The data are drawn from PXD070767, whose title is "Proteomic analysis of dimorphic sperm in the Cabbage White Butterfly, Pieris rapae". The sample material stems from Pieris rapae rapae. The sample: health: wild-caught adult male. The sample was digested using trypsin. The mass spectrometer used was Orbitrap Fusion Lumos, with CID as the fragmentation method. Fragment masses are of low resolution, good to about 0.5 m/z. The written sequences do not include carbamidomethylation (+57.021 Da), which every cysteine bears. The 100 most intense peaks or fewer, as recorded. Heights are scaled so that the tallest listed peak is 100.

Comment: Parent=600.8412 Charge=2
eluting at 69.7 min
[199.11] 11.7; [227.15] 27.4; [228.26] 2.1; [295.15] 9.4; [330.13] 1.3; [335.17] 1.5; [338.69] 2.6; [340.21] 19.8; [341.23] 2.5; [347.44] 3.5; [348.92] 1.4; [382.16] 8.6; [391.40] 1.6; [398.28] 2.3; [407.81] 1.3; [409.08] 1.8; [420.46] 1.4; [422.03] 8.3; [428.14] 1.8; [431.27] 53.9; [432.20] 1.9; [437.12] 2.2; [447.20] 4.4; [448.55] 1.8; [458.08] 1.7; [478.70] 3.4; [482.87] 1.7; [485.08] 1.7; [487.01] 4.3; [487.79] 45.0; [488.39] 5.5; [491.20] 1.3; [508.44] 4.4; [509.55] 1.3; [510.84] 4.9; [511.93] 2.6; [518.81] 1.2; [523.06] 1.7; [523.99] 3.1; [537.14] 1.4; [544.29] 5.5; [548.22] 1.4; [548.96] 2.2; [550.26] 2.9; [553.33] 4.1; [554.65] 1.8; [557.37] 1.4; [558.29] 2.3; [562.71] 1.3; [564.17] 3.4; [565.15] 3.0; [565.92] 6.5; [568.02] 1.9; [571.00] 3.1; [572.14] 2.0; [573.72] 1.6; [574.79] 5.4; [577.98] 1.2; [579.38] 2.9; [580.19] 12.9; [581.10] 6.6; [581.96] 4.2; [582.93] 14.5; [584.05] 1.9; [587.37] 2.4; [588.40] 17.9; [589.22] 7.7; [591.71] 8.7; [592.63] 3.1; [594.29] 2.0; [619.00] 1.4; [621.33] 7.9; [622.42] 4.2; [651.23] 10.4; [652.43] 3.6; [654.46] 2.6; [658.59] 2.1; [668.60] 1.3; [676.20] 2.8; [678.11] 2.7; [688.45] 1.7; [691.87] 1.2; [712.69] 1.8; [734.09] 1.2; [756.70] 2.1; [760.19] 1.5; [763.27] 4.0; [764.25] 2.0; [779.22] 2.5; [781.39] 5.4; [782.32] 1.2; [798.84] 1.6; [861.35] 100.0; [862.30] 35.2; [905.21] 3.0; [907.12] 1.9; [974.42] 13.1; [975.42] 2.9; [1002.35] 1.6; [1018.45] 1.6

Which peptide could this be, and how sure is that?
1. ILLPIAGTSCR, very strong

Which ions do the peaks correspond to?
| m/z | ion |
|---|---|
| 861.35 | y8 |
| 431.27 | y8^2 |
| 487.79 | y9^2 |
| 862.30 | y8 M+1 |
| 227.15 | b2 |
| 340.21 | b3 |
| 974.42 | y9 |
| 580.19 | y5 |
| 199.11 | a2 |
| 651.23 | y6 |
| 591.71 | precursor-H2O^2 |
| 422.03 | y3 |
| 621.33 | b6 |
| 544.29 | y10^2 |
| 622.42 | b6 M+1 |
| 975.42 | y9 M+1 |
| 550.26 | b5 |